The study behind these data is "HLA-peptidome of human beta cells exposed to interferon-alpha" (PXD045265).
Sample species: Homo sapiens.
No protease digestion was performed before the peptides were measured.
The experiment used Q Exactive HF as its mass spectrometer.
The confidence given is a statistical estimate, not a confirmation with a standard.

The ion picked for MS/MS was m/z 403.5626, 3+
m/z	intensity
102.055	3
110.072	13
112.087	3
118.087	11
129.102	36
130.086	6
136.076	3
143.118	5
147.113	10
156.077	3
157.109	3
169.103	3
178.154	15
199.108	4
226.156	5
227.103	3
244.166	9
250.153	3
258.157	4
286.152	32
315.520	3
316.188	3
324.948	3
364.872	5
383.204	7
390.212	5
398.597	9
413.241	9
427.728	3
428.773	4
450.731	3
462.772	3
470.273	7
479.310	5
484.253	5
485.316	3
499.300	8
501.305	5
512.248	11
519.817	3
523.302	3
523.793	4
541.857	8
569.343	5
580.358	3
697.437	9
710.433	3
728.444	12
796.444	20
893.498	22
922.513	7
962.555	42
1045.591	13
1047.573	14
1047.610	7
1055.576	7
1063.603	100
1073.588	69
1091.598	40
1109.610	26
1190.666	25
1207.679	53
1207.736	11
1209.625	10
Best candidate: REPEKRPPTV
ID confidence: 99%
Mods: none
Molecular formula: C52H89N17O16
Calculated monoisotopic mass: 1207.6673 Da
Matched intensity: 46%
Backbone bonds with an ion: 7 of 9
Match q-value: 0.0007
Protein: Dolichyl-diphosphooligosaccharide--protein glycosyltransferase subunit 2 (RPN2, P04844)
Location: 531-540
Organism: Homo sapiens
Order not shown by the fragments: R1-E2, P8-T9
Identified fragments: 102.055: Imm-E | 112.087: Imm-R-NH3 | 118.087: y1 | 258.157: a2 | 286.152: b2 | 316.188: y3 | 383.204: b3 | 390.212: b6-NH3++ | 413.241: y4 | 479.310: internal KRPP | 484.253: a4 | 512.248: b4 | 569.343: y5 | 697.437: y6 | 796.444: b6 | 893.498: b7 | 1063.603: a9 | 1073.588: b9-H2O | 1091.598: b9